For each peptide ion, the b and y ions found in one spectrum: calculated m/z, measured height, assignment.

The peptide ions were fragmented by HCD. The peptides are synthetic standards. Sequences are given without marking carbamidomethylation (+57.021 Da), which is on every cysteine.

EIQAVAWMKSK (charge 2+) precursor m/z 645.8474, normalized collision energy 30
#1 147.113 [140] (y1)
#2 234.145 [250] (y2)
#3 243.134 [210] (b2)
#4 362.240 [230] (y3)
#5 371.193 [250] (b3)
#6 375.702 [30] (y6++)
#7 425.236 [70] (y7++)
#8 442.230 [270] (b4)
#9 460.755 [20] (y8++)
#10 493.280 [260] (y4)
#11 524.784 [260] (y9++)
#12 541.298 [80] (b5)
#13 581.326 [90] (y10++)
#14 612.335 [60] (b6)
#15 679.360 [390] (y5)
#16 750.397 [1000] (y6)
#17 798.414 [30] (b7)
#18 849.465 [560] (y7)
#19 920.502 [790] (y8)
#20 1048.561 [430] (y9)
#21 1144.582 [20] (b10)

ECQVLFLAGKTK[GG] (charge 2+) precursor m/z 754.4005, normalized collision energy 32
#1 261.156 [300] (y1)
#2 290.081 [190] (b2)
#3 418.139 [290] (b3)
#4 490.298 [130] (y3)
#5 517.208 [200] (b4)
#6 547.320 [490] (y4)
#7 618.357 [540] (y5)
#8 630.292 [110] (b5)
#9 731.441 [610] (y6)
#10 777.360 [70] (b6)
#11 878.509 [940] (y7)
#12 991.594 [1000] (y8)
#13 1090.662 [300] (y9)
#14 1218.720 [140] (y10)

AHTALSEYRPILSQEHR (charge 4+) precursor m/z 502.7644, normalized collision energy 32
#1 156.593 [79] (y2++)
#2 175.119 [276] (y1)
#3 209.103 [1000] (b2)
#4 310.151 [158] (b3)
#5 312.178 [421] (y2)
#6 328.659 [145] (y5++)
#7 343.842 [39] (b9+++)
#8 381.188 [105] (b4)
#9 385.201 [26] (y6++)
#10 433.570 [53] (y10+++)
#11 441.220 [382] (y3)
#12 494.272 [237] (b5)
#13 505.595 [26] (y12+++)
#14 515.259 [171] (b9++)
#15 543.290 [39] (y13+++)
#16 563.786 [105] (b10++)
#17 566.293 [39] (b15+++)
#18 568.320 [26] (y9++)
#19 569.279 [316] (y4)
#20 581.304 [39] (b6)
#21 611.980 [105] (b16+++)
#22 620.328 [421] (b11++)
#23 649.852 [263] (y10++)
#24 656.311 [474] (y5)
#25 676.870 [92] (b12++)
#26 710.347 [39] (b7)
#27 714.373 [184] (y11++)
#28 720.386 [53] (b13++)
#29 757.889 [881] (y12++)
#30 769.395 [92] (y6)
#31 784.415 [26] (b14++)
#32 814.431 [513] (y13++)
#33 849.950 [118] (y14++)
#34 873.410 [26] (b8)
#35 979.532 [39] (y8)

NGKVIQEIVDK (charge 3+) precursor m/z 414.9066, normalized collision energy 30
#1 147.113 [290] (y1)
#2 237.650 [20] (y4++)
#3 256.663 [30] (b5++)
#4 262.140 [730] (y2)
#5 300.167 [420] (b3)
#6 320.692 [10] (b6++)
#7 361.208 [690] (y3)
#8 385.214 [10] (b7++)
#9 399.235 [1000] (b4)
#10 422.742 [10] (y7++)
#11 474.292 [340] (y4)
#12 512.319 [210] (b5)
#13 564.835 [20] (y10++)
#14 603.335 [430] (y5)
#15 640.378 [70] (b6)
#16 731.393 [400] (y6)
#17 769.420 [90] (b7)
#18 844.477 [100] (y7)
#19 943.546 [20] (y8)

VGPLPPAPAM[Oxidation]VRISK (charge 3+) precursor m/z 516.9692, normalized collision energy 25
#1 157.097 [10] (b2)
#2 254.150 [50] (b3)
#3 367.234 [60] (b4)
#4 459.266 [10] (y8++)
#5 543.310 [60] (y10++)
#6 591.837 [1000] (y11++)
#7 648.379 [30] (y12++)
#8 696.905 [40] (y13++)
#9 725.416 [70] (y14++)

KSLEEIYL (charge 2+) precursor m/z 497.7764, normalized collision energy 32
#1 132.102 [600] (y1)
#2 216.134 [20] (b2)
#3 295.165 [490] (y2)
#4 329.218 [40] (b3)
#5 458.261 [100] (b4)
#6 587.304 [460] (b5)
#7 700.388 [1000] (b6)
#8 863.451 [290] (b7)

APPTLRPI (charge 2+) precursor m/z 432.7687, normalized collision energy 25
#1 169.097 [240] (b2)
#2 348.724 [130] (y6++)
#3 397.250 [510] (y7++)
#4 498.340 [20] (y4)
#5 599.388 [60] (y5)
#6 696.440 [1000] (y6)
#7 793.493 [10] (y7)

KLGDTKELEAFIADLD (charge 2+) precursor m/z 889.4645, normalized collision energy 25
#1 242.186 [20] (b2)
#2 247.129 [70] (y2)
#3 362.156 [20] (y3)
#4 414.235 [70] (b4)
#5 433.193 [60] (y4)
#6 543.295 [10] (b10++)
#7 546.277 [70] (y5)
#8 616.830 [120] (b11++)
#9 643.377 [30] (b6)
#10 673.372 [220] (b12++)
#11 693.345 [40] (y6)
#12 708.890 [190] (b13++)
#13 764.383 [20] (y7)
#14 766.404 [1000] (b14++)
#15 772.420 [20] (b7)
#16 822.946 [480] (b15++)
#17 885.504 [50] (b8)
#18 893.425 [10] (y8)
#19 1014.547 [60] (b9)
#20 1085.584 [60] (b10)
#21 1232.652 [70] (b11)
#22 1345.736 [60] (b12)
#23 1364.694 [10] (y12)
#24 1416.773 [10] (b13)

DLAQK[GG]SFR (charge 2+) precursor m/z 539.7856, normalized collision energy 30
#1 175.119 [250] (y1)
#2 229.118 [520] (b2)
#3 300.155 [140] (b3)
#4 322.187 [160] (y2)
#5 390.212 [80] (y5++)
#6 409.219 [430] (y3)
#7 425.730 [410] (y6++)
#8 482.272 [100] (y7++)
#9 651.357 [390] (y4)
#10 670.352 [30] (b5)
#11 757.384 [30] (b6)
#12 779.416 [520] (y5)
#13 850.453 [1000] (y6)

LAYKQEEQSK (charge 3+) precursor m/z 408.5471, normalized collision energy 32
#1 147.113 [450] (y1)
#2 185.128 [210] (b2)
#3 234.145 [350] (y2)
#4 362.203 [200] (y3)
#5 438.725 [550] (y7++)
#6 491.246 [320] (y4)
#7 520.256 [370] (y8++)
#8 555.775 [290] (y9++)
#9 620.289 [520] (y5)
#10 748.347 [1000] (y6)
#11 876.442 [560] (y7)